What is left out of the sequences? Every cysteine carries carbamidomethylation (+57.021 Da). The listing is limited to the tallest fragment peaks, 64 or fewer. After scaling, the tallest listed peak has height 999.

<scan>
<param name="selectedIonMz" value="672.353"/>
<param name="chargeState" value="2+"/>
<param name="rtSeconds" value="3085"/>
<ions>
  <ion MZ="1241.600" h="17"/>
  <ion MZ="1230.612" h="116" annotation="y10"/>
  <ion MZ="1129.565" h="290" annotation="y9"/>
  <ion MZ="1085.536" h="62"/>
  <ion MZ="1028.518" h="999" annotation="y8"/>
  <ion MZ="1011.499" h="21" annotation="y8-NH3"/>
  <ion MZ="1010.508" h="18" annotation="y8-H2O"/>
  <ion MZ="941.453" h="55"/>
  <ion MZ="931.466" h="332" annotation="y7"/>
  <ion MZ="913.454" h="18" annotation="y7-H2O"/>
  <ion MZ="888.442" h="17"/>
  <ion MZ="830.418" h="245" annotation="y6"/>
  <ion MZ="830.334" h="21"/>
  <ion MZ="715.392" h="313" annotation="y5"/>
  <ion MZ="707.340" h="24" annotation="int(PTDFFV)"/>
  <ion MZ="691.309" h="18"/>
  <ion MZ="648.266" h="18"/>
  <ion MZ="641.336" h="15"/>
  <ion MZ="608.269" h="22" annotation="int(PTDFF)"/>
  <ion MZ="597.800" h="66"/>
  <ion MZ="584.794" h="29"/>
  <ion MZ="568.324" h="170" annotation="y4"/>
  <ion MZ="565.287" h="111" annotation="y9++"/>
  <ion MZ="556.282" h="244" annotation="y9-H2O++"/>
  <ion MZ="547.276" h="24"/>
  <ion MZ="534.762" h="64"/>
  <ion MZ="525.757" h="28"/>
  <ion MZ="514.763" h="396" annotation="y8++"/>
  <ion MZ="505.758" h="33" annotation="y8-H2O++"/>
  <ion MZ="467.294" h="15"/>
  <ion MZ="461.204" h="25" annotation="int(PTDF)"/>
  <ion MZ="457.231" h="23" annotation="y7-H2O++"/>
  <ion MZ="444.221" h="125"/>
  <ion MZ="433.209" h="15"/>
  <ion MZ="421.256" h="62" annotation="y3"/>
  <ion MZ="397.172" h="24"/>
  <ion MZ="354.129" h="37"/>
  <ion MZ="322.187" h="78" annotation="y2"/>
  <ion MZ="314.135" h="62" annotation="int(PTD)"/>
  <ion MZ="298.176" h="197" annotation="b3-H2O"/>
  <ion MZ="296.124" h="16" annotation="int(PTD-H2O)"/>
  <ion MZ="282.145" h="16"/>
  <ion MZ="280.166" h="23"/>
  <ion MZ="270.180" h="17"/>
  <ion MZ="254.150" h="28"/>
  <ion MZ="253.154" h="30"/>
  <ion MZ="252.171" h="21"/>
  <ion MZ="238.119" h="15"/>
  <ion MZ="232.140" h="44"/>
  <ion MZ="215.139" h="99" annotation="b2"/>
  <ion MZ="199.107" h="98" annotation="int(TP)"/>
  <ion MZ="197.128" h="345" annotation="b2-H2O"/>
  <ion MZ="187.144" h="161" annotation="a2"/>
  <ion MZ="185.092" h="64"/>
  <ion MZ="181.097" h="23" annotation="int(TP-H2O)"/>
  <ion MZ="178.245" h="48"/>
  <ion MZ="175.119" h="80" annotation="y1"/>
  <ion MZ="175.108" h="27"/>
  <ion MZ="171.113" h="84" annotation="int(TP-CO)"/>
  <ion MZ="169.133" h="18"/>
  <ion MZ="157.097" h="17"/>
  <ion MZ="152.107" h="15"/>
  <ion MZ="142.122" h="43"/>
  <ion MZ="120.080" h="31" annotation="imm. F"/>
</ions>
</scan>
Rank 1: ITTPTDFFVFR (prob. 0.99)
Formula: C65H94N14O17
Calculated mass: 1342.6921 Da
Bond coverage: 10 of 10
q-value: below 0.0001
Neutral mass: 1342.691 Da
Order not fixed by the main ion series: none

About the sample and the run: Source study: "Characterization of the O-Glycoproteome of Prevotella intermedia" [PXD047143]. The origin of the sample is Prevotella intermedia ATCC 25611 = DSM 20706. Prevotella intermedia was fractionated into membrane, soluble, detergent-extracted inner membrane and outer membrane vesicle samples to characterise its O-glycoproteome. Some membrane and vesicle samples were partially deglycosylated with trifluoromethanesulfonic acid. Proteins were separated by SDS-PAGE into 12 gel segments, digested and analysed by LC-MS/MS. The sample: strain: ATCC 25611. The digestion used trypsin. The spectra were recorded on Orbitrap Fusion Lumos.